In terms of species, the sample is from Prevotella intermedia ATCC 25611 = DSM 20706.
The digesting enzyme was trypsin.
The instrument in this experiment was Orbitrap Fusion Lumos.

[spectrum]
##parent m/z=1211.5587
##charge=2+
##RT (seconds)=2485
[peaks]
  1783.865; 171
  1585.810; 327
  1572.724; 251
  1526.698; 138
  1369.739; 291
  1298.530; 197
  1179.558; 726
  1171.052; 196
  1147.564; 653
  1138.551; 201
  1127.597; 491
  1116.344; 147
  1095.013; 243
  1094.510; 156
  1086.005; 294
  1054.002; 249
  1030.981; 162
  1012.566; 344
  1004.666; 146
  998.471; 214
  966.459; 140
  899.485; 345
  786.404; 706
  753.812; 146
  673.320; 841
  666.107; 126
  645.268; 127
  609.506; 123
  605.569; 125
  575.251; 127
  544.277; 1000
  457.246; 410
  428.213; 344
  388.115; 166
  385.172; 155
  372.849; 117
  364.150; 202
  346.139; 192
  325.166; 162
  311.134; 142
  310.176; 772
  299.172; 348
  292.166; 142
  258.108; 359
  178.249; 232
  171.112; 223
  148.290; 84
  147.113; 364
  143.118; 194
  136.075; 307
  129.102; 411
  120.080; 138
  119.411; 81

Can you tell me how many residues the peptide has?
20 residues long.

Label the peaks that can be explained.
y1 +K (147.113) | y2 +Y (310.176) | y3 +F (457.246) | y4 +S (544.277) | y5 +E (673.320) | y6 +I (786.404) | y7 +L (899.485) | y8 +L (1012.566) | y9 +D (1127.597) | y11 +NK (1369.739) | y13 +SE (1585.810) | b2 +AV (171.112) | b3 +Q (299.172) | b4 +E (428.213) | b5 +M[+15.9949] (575.251) | y1-H2O (129.102) | y2-H2O (292.166) | y15-CH4SO (1783.865) | b13-NH3++ (753.812) | b14-CH4SO (1572.724) | a2 (143.118) | prec-CH4SO++ (1179.558) | int. QE (258.108) | int. ESF-H2O (346.139) | int. ESF (364.150) | immonium F (120.080) | immonium Y (136.075)

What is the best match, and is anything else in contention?
AVQEM[+15.9949]M[+15.9949]DSENKDLLIESFYK
ID confidence: confident, 99%

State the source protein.
Phosphoglucomutase (PIOMA14_II_0795, A0A0S3UPC1), residues 68 to 87; number of other genes with the same peptide: 9.

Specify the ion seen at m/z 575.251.
The peak at m/z 575.251 is b5: the first 5 residues (AVQEM), charge 1+.

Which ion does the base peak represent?
The ion y4 gives the peak at m/z 544.277; it corresponds to the last 4 residues (SFYK), charge 1+.

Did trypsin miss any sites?
Missed cleavages: 1; C-terminal to K11.